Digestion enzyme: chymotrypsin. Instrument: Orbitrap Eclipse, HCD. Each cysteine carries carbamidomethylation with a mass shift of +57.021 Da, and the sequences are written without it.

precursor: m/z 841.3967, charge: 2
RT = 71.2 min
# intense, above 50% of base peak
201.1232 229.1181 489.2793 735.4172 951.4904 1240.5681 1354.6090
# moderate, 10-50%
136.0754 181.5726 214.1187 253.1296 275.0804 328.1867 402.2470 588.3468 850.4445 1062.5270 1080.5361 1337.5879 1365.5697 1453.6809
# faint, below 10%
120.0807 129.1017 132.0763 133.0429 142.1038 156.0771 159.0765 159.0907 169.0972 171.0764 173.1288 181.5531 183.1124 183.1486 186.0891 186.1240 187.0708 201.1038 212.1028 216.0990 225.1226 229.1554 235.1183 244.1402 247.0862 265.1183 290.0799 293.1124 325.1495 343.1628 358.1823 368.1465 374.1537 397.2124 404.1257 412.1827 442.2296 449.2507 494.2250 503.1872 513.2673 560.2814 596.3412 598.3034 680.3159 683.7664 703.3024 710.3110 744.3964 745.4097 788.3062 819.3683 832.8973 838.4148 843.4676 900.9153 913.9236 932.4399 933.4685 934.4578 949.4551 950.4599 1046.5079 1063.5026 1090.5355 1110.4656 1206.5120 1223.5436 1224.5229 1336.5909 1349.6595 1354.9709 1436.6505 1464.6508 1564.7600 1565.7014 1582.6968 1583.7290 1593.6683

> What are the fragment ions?
- y3, 402.2470
- y4, 489.2793
- y5, 588.3468
- y6, 735.4172
- y7, 850.4445
- y8, 951.4904
- y9, 1080.5361
- y10, 1240.5681
- y11, 1354.6090
- y12, 1453.6809
- b2, 229.1181
- b3, 328.1867
- b4, 442.2296
- b12, 1436.6505
- y8-NH3, 934.4578
- y9-H2O, 1062.5270
- y9-NH3, 1063.5026
- y10-NH3, 1223.5436
- y11-H2O, 1336.5909
- y11-NH3, 1337.5879
- y13-NH3, 1565.7014
- b12-NH3++, 710.3110
- a2, 201.1232
- VN-CO internal, 186.1240
- VN internal, 214.1187
- SR internal, 244.1402
- NC-CO internal, 247.0862
- NC internal, 275.0804
- CE internal, 290.0799
- EVN-H2O internal, 325.1495
- EVN internal, 343.1628
- SRN internal, 358.1823
- NCE internal, 404.1257
- imm(F), 120.0807
- imm(C(cam)), 133.0429

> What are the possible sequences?
VEVNCETDFVSRNL
ID confidence: very high, 99%
Other possibilities: none close